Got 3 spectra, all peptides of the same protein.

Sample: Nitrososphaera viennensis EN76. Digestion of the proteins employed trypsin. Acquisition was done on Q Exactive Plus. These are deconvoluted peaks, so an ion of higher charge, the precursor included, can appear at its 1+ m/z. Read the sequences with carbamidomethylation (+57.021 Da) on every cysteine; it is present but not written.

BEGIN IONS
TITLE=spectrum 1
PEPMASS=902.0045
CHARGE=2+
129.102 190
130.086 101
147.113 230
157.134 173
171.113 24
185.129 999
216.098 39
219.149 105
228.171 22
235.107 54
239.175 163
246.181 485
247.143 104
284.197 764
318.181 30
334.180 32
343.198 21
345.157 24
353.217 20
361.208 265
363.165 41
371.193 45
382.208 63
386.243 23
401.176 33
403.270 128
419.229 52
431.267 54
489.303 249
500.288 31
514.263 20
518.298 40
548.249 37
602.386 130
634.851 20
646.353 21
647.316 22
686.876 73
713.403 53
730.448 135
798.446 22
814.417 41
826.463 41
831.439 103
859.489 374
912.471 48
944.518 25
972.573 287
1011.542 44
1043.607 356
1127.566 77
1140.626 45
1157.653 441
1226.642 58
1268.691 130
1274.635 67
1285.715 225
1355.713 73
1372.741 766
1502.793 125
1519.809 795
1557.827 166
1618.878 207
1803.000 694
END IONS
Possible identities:
  LAVFSQNAIEQLKDVK (prob. 99%)
Labelled peaks: {"b2": 185.129, "y13": 1519.809, "y12": 1372.741, "b3": 284.197, "precursor": 1803.000, "y2": 246.181, "y10": 1157.653, "y7": 859.489, "y9": 1043.607, "y8": 972.573, "y3": 361.208, "y4": 489.303, "y1": 147.113, "y11": 1285.715, "y14": 1618.878, "y1-H2O": 129.102, "a2": 157.134, "b14": 1557.827, "y6": 730.448, "y5": 602.386, "y11-NH3": 1268.691, "a4": 403.270, "y13-NH3": 1502.793, "int. VF-CO": 219.149, "int. VF": 247.143, "b8": 831.439, "y1-NH3": 130.086, "y12-NH3": 1355.713, "y12^2": 686.876, "b4": 431.267, "int. FS": 235.107, "y10-NH3": 1140.626, "int. IEQ": 371.193, "int. FSQ": 363.165, "b8-NH3": 814.417, "b5": 518.298, "int. SQ": 216.098, "int. SQNA": 401.176, "b5-H2O": 500.288, "int. AVF": 318.181, "b9": 944.518, "int. AV": 171.113, "int. FSQ-H2O": 345.157, "y2-H2O": 228.171, "b6": 646.353, "y3-H2O": 343.198, "y11-NH3^2": 634.851}

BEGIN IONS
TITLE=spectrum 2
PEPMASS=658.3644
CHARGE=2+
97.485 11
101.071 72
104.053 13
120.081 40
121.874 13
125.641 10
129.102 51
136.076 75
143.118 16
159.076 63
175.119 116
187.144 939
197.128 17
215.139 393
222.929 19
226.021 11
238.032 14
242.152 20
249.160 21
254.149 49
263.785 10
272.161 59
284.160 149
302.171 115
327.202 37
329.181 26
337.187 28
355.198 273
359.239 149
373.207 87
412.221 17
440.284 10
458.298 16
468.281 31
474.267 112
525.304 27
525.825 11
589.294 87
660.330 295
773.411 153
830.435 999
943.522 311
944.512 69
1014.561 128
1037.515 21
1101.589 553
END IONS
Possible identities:
  TLSALGLADDLAR (prob. 99%)
Labelled peaks: {"y8": 830.435, "a2": 187.144, "y11": 1101.589, "b2": 215.139, "y9": 943.522, "y6": 660.330, "b4-H2O": 355.198, "y7": 773.411, "y3": 359.239, "b3-H2O": 284.160, "y10": 1014.561, "y1": 175.119, "b3": 302.171, "y4": 474.267, "y5": 589.294, "b4": 373.207, "int. SA": 159.076, "int. LSA": 272.161, "int. LSA-H2O": 254.149, "b5-H2O": 468.281, "b6-H2O": 525.304, "int. SALG": 329.181, "int. ALG": 242.152, "b2-H2O": 197.128}

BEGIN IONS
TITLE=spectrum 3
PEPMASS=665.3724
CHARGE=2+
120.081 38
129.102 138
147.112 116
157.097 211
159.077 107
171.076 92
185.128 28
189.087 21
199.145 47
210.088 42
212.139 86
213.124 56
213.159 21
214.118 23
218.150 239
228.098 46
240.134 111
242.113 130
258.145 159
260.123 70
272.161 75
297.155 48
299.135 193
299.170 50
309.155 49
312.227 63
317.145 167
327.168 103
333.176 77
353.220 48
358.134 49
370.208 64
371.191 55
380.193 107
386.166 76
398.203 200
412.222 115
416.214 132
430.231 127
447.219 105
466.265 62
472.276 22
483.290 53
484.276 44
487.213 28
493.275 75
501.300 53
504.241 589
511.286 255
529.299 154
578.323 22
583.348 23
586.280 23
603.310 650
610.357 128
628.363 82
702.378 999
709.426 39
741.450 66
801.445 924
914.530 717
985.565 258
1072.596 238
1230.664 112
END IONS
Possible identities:
  VGTSALVVVGNDAK (prob. 99%)
Labelled peaks: {"y7": 702.378, "y8": 801.445, "y9": 914.530, "y6": 603.310, "y5": 504.241, "y10": 985.565, "b6-H2O": 511.286, "y2": 218.150, "y11": 1072.596, "b2": 157.097, "b5-H2O": 398.203, "int. GTSA": 317.145, "b3": 258.145, "b6": 529.299, "a2": 129.102, "b5": 416.214, "int. TSA-H2O": 242.113, "b7-H2O": 610.357, "y1": 147.112, "y13": 1230.664, "b3-H2O": 240.134, "int. GT": 159.077, "y4": 447.219, "b4-H2O": 327.168, "int. TS-H2O": 171.076, "b7": 628.363, "y3": 333.176, "int. VGND": 386.166, "int. SAL": 272.161, "int. TSA": 260.123, "int. VVGN": 370.208, "int. LVV": 312.227, "a6": 501.300, "int. GNDA": 358.134, "int. VV": 199.145, "b8-H2O": 709.426, "int. AL": 185.128, "y5-NH3": 487.213, "y6-NH3": 586.280, "y12-H2O^2": 578.323, "int. TS": 189.087, "int. LV": 213.159}

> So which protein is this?
50S ribosomal protein L4p (rpl4p, A0A060HNB3).

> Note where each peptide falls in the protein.
TLSALGLADDLAR (169-181), VGTSALVVVGNDAK (202-215), LAVFSQNAIEQLKDVK (247-262).

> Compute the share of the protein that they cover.
The covered part amounts to 43 of 273 residues (16%).